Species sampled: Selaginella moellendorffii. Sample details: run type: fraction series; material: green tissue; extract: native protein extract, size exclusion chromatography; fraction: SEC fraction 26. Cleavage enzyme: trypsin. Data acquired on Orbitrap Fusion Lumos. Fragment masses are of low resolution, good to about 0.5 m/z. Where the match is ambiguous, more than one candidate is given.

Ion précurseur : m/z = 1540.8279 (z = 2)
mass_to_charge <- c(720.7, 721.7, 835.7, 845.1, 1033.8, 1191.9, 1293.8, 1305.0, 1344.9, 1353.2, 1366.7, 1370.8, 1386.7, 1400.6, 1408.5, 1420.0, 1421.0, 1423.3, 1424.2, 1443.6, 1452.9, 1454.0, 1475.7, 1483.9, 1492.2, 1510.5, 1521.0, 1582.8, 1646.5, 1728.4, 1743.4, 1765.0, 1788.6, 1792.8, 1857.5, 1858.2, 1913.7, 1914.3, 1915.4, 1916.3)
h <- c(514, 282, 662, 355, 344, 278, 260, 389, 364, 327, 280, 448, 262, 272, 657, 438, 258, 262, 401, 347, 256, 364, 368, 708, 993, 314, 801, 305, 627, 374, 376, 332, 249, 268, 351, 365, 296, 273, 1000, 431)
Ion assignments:
  720.7 y6
  835.7 y7
  1033.8 y9
  1191.9 y11
  1305.0 y12
  1420.0 y13
  1743.4 y16
  1914.3 y18
  721.7 y6 M+1
  1421.0 y13 M+1
Candidates, best first:
1. QEDLEGVLLGIGNPLLDISAVVDPSFLEK [0.90]
PTMs: none | Molecular formula: C139H226N32O46 | Theoretical neutral mass: 3079.6329 Da | Mass error: +2.7 ppm | Bonds covered: 8 of 28 | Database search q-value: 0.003 | Neutral mass: 3079.641 Da | Stretches of unproven order: Q1-I11, G12-N13, P14-L16, S19-A20, P24-K29